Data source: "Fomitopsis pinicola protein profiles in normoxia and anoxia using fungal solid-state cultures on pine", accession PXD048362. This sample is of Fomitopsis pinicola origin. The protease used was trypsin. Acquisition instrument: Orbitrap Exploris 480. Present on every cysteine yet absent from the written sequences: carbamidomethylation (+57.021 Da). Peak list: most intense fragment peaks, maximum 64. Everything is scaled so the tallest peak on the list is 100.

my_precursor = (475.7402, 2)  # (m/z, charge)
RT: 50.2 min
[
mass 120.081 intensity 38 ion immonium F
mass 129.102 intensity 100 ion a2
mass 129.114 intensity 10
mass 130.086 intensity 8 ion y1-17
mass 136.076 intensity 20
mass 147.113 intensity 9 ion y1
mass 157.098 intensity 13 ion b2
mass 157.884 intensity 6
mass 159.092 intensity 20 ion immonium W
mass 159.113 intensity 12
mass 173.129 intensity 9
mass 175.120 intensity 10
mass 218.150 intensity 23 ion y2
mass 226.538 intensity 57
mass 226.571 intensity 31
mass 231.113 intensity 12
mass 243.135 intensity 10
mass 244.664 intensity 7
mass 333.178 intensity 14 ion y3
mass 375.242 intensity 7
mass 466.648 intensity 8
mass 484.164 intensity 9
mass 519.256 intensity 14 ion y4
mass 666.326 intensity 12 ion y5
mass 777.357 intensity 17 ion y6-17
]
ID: GVQFWDAK
ID confidence: almost certain
Molecular formula: C45H63N11O12; Theoretical neutral mass: 949.4658 Da; Explained intensity: 57%; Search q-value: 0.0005; Neutral mass: 949.466 Da; Order not shown by the fragments: G1-V2